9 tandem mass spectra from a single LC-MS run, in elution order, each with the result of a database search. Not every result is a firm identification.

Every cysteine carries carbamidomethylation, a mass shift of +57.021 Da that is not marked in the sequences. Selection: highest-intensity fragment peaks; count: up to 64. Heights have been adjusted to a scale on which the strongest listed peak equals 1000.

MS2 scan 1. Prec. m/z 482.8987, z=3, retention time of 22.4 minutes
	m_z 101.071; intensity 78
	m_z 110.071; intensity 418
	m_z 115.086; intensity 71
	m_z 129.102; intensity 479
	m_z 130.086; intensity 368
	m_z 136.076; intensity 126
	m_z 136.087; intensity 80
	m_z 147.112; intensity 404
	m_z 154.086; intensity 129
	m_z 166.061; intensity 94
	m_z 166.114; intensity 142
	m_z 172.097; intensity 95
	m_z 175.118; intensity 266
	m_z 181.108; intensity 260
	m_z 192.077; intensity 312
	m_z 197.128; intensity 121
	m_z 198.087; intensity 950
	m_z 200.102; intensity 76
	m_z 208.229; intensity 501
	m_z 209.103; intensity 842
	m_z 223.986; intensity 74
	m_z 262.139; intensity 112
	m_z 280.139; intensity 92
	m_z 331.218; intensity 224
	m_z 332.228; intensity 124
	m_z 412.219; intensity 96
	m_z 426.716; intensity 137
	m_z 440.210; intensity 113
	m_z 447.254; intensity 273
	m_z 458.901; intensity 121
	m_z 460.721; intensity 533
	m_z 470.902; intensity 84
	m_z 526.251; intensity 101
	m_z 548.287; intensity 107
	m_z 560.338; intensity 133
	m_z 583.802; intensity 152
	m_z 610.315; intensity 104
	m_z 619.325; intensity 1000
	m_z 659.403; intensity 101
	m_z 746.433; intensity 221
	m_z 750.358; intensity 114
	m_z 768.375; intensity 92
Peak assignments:
mz,ion
101.071,imm(Q)
129.102,y1-H2O
130.086,y1-NH3
147.112,y1
332.228,y3
447.254,y4
560.338,y5
659.403,y6
746.433,y7
Proposed peptide: NGDDGNQSVIDGKK
How sure: probable, 90%
Modifications: none
Error: -0.3 ppm
Order taken from the database: N1-Q7, G12-K13

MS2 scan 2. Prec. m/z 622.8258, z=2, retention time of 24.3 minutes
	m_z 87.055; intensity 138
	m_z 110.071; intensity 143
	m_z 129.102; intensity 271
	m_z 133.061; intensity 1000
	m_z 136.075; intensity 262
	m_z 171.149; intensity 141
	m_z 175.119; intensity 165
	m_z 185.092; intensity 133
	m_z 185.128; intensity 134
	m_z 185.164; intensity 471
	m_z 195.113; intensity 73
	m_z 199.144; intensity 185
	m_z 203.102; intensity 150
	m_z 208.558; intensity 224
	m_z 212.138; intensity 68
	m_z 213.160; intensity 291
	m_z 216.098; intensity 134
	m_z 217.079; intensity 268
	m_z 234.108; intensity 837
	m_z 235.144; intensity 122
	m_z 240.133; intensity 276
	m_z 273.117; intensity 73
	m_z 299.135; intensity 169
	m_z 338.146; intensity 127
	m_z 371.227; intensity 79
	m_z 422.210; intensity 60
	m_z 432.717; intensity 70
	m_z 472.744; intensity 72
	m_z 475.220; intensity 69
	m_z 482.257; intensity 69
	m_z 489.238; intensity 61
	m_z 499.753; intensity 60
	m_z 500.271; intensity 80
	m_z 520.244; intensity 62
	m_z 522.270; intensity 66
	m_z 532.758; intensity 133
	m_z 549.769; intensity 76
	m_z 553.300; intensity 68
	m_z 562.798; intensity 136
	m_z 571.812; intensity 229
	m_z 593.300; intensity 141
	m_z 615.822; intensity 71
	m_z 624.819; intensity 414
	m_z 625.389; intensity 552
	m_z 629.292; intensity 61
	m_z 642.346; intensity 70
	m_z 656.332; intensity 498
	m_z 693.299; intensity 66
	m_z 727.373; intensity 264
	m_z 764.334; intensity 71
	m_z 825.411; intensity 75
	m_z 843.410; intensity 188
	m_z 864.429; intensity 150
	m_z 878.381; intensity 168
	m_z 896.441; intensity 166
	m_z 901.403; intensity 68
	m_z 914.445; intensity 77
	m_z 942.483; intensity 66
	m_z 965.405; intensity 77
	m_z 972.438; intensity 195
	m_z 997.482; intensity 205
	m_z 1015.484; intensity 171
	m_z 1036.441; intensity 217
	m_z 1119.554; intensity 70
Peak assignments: none
Proposed peptide: unknown

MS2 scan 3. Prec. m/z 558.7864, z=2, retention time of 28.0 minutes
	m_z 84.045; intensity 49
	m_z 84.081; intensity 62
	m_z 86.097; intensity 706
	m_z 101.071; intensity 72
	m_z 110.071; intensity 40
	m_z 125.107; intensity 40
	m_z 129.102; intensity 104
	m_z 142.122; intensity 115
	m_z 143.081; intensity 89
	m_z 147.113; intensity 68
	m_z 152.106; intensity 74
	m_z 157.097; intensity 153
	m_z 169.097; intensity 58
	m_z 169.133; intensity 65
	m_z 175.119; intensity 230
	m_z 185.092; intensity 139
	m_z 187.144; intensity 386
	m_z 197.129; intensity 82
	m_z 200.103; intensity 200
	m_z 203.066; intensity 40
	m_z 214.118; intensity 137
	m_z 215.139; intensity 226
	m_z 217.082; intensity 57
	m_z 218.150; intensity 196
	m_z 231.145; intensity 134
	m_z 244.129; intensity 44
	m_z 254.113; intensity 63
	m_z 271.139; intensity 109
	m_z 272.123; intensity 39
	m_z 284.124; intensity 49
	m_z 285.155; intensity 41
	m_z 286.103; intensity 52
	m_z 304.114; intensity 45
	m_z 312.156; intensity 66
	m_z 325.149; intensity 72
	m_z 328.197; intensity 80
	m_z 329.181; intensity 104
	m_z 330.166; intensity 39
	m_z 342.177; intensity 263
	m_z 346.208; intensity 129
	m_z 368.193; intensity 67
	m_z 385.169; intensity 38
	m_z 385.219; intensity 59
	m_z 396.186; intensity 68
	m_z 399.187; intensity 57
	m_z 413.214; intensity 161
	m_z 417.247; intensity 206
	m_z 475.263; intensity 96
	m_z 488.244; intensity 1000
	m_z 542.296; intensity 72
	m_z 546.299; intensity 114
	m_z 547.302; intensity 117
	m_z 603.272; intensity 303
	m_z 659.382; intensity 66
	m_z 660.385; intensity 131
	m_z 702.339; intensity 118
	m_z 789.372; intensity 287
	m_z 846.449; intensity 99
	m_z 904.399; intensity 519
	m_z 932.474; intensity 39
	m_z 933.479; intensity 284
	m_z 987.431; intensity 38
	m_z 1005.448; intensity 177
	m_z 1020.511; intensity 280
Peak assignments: none
Proposed peptide: no reliable match
Part of the spectrum fits: LTDSVDPTDR, charge 2, m/z 559.77; its peaks: y1 175.119, b2 215.139, b3 330.166, y4 488.244, y5 603.272, y6 702.339, y7 789.372, y8 904.399, y9 1005.448

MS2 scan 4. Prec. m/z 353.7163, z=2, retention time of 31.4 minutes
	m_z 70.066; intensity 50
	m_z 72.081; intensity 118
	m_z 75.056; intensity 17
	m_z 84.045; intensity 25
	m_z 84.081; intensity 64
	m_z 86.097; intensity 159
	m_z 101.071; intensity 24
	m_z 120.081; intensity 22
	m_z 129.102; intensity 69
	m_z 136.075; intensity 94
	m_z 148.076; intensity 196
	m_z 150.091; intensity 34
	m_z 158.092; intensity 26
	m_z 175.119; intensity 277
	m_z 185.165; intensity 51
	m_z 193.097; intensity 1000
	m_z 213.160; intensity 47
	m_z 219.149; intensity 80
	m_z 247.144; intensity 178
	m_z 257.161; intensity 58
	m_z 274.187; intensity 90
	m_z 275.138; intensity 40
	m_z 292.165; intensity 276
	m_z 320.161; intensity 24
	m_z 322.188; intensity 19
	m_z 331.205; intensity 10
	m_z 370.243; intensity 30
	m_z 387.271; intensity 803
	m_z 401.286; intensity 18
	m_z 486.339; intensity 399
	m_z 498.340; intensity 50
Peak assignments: none
Proposed peptide: no peptide assigned

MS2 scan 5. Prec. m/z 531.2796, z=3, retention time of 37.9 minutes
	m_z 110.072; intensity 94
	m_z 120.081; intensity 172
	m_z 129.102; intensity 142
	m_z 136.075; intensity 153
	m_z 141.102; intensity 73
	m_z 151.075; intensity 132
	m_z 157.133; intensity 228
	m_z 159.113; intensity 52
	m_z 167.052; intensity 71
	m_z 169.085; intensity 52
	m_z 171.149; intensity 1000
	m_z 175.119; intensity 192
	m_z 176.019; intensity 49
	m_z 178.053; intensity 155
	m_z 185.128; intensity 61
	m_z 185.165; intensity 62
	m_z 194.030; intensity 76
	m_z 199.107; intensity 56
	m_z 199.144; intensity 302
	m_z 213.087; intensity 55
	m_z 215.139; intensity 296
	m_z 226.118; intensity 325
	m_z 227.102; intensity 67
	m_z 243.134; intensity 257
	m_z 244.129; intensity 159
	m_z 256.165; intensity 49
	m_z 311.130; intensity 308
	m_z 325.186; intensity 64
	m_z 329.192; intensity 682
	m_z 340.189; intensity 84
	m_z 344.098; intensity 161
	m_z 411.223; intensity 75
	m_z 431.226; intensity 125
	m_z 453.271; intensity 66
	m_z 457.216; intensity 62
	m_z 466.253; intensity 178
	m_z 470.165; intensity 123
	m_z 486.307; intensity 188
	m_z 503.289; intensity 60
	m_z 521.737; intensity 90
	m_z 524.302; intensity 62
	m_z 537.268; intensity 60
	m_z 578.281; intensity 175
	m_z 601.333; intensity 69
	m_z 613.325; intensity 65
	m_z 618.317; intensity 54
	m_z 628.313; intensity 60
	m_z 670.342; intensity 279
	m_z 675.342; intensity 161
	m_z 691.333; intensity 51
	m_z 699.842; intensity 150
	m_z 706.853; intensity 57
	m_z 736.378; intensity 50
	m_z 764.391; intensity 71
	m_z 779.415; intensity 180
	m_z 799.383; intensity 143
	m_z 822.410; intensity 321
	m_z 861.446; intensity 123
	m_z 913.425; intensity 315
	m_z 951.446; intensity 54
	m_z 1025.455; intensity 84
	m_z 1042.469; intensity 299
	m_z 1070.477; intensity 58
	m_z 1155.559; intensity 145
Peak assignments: none
Proposed peptide: no confident match

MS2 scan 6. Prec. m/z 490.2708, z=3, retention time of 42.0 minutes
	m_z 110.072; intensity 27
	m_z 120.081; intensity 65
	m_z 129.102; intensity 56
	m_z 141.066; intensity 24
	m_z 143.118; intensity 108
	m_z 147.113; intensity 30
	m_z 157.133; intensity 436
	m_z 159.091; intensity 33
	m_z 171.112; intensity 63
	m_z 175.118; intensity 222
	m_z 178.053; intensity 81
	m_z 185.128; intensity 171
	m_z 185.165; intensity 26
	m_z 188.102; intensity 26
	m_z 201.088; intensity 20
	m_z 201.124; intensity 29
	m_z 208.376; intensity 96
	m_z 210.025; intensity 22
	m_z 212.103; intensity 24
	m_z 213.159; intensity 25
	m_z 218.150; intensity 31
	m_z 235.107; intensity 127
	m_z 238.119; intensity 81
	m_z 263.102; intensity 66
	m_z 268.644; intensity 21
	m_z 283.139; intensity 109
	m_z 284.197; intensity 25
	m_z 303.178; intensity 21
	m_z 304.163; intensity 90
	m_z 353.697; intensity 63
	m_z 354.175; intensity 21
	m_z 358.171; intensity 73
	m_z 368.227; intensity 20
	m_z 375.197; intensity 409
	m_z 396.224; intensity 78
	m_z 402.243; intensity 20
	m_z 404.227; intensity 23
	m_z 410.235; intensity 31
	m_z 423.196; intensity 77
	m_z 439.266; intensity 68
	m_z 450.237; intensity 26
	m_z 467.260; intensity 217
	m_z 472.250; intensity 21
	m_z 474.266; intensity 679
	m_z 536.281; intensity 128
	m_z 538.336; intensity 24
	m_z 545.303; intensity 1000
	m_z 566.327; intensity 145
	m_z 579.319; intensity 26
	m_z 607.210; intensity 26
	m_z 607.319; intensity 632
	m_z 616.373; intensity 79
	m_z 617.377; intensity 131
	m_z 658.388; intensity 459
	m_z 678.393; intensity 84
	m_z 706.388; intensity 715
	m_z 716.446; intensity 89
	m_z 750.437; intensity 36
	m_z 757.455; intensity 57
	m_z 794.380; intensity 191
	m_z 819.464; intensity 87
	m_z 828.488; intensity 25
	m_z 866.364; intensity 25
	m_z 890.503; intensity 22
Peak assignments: none
Proposed peptide: unidentified

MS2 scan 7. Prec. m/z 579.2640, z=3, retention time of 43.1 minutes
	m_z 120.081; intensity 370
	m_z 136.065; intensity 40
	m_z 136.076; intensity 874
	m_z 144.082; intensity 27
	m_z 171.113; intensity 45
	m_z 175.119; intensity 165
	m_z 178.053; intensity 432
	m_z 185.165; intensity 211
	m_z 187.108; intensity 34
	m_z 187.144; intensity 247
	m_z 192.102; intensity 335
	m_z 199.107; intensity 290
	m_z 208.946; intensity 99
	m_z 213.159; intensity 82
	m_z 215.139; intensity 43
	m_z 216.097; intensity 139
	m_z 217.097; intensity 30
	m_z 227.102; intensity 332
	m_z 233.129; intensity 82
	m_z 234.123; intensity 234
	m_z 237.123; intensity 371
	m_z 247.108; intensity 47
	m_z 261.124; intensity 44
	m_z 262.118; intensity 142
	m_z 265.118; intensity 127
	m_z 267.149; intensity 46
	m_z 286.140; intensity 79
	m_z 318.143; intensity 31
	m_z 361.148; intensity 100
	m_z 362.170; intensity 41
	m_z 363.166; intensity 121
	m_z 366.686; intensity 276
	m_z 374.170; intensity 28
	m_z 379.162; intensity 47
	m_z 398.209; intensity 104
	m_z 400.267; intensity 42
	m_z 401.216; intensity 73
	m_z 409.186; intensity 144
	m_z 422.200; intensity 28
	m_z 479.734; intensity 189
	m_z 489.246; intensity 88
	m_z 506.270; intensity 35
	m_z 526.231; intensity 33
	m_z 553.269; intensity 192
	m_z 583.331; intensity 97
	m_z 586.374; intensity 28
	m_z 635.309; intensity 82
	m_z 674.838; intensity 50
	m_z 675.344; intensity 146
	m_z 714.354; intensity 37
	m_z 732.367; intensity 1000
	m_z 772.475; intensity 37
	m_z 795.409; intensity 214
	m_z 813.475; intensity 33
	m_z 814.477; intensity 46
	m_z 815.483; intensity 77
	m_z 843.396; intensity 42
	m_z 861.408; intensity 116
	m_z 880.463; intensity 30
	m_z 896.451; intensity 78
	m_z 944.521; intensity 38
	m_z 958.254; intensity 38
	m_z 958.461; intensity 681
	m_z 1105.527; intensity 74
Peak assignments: none
Proposed peptide: unknown

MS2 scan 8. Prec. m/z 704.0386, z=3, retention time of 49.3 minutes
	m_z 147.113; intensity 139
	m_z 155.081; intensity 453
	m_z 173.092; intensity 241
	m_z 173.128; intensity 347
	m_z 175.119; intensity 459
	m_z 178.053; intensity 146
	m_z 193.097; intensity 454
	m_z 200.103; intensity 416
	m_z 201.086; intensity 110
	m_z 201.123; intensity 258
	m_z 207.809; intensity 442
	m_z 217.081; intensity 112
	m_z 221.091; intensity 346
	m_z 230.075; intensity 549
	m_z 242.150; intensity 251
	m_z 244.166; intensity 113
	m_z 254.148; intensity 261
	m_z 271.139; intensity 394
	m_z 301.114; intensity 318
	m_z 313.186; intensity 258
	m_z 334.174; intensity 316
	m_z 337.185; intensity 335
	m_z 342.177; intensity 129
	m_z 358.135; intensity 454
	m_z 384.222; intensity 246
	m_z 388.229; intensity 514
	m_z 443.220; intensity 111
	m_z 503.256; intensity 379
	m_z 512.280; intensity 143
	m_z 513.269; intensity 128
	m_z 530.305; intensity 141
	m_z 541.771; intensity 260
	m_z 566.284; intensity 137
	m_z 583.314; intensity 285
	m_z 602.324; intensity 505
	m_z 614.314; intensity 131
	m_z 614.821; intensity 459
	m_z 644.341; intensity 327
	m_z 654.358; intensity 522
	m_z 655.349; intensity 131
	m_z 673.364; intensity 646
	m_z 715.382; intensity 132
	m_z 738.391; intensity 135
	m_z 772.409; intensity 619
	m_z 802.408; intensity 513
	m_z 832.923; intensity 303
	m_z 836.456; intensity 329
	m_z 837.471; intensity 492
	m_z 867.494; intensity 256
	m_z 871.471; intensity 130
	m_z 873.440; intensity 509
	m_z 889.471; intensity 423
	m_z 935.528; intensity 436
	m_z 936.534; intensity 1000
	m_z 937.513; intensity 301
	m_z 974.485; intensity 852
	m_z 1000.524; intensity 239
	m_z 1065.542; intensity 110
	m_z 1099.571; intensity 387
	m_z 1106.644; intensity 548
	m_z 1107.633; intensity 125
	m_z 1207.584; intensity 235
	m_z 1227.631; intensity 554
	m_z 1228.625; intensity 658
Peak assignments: none
Proposed peptide: no reliable match
Part of the spectrum fits: AQAAAVAAVEPGVTAEAVDAAAR, charge 3, m/z 703.70; its peaks: y1 175.119, b2 200.103, b3 271.139, b4 342.177, y4 388.229, y5 503.256, b6 512.280, y6 602.324, b8 654.358, y7 673.364, y8 802.408, y9 873.440, y10 974.485, y13 1227.631

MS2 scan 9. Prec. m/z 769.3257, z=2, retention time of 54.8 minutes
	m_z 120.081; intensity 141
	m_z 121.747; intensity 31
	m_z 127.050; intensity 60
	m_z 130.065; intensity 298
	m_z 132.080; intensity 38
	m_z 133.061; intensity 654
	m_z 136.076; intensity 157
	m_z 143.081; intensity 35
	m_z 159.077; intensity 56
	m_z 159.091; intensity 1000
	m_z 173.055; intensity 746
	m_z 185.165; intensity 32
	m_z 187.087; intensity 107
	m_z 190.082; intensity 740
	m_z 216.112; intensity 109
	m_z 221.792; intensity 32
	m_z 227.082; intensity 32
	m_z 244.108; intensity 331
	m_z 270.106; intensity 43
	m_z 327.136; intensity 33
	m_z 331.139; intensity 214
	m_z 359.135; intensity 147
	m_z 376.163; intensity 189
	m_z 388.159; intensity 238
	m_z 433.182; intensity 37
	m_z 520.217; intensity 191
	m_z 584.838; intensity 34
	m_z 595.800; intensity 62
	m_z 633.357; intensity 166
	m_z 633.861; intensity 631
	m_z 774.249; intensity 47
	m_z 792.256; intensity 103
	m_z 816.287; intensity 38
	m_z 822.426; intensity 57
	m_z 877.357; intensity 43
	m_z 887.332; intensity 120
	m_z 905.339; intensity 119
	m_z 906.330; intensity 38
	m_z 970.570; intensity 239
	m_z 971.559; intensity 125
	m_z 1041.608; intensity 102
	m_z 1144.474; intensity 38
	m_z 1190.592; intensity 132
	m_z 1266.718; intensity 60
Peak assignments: none
Proposed peptide: none found

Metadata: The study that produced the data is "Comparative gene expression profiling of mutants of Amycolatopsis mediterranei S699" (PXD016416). Species sampled: Amycolatopsis mediterranei S699. Sample details: material: cells. The digestion used trypsin. Mass spectrometer: Q Exactive.